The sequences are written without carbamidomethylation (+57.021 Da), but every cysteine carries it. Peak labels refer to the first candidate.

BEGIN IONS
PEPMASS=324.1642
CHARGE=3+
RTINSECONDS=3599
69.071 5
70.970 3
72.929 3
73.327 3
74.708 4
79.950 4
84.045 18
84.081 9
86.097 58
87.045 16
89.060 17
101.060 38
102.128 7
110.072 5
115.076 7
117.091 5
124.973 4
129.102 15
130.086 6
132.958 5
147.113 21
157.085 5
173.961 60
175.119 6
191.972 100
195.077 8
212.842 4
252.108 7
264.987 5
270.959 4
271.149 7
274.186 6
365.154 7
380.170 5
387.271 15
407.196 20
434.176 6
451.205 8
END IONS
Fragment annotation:
ion	m/z
imm. E-H2O	84.045
imm. K-NH3	84.081
imm. L/I	86.097
imm. H	110.072
y1-H2O	129.102
y1-NH3	130.086
y1	147.113
b2	252.108
b3	380.170
y3	407.196
b4-NH3	434.176
b4	451.205
Peptide call: NHQAIMEK
Chance of being right: 95%
Competing matches: none
Modifications: none
Molecular formula: C40H67N13O13S
Monoisotopic mass: 969.4702 Da
Precursor mass error: +0.6 ppm
Intensity explained: 34%
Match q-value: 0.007
Precursor neutral mass: 969.471 Da

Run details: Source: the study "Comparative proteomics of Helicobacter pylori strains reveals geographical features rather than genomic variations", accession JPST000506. The sample: organism: Helicobacter pylori. Cleavage enzyme: trypsin.